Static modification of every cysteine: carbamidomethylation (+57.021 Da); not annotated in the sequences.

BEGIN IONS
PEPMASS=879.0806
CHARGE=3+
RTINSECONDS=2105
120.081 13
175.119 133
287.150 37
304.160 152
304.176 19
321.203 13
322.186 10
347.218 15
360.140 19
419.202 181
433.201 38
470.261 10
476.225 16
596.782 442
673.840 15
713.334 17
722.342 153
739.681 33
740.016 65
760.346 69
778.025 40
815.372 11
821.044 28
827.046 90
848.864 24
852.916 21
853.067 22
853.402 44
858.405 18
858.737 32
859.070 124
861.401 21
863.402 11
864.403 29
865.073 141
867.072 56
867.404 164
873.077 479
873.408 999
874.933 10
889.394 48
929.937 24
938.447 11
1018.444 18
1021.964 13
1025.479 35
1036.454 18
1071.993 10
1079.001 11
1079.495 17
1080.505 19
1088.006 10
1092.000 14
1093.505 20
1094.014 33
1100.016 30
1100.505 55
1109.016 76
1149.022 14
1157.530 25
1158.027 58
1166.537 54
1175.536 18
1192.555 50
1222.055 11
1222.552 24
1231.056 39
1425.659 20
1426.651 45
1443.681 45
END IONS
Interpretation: FRDGPPLRGSNMDFREPTEEER
Estimated probability: 0.90
Modifications: none
Formula: C111H171N35O38S
Backbone bonds with an ion: 10 of 21
Source protein: Eukaryotic translation initiation factor 4H (EIF4H, Q15056)
Taxon: Homo sapiens
Annotation:
175.12,y1
304.16,y2
433.20,y3
760.35,y6
889.39,y7
1192.56,y9
596.78,y9++
848.86,y14++
1080.51,y18++
1109.02,y19++
739.68,y19+++
778.03,y20+++
304.18,b2
419.20,b3
476.23,b4
470.26,b8++
1443.68,b13
722.34,b13++
938.45,b16++
1166.54,b20++
1231.06,b21++
1175.54,y9-NH3
1071.99,y18-NH3++
1100.02,y19-H2O++
1100.51,y19-NH3++
287.15,b2-NH3
1425.66,b13-H2O
1426.65,b13-NH3
713.33,b13-H2O++
929.94,b16-NH3++
1093.51,b19-NH3++
1157.53,b20-H2O++
1158.03,b20-NH3++
1222.06,b21-H2O++
1222.55,b21-NH3++
873.08,prec-H2O+++
873.41,prec-NH3+++
360.14,int TEE
120.08,imm(F)
740.02,y19+++ iso1
1094.01,b19-NH3++ iso1

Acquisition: The sample was obtained from Homo sapiens. The sample: strain: HEK293; material: cells; extract: total proteome; method: SILAC labelling; fraction: 05. Protease used: trypsin. Which fragmentation method? HCD.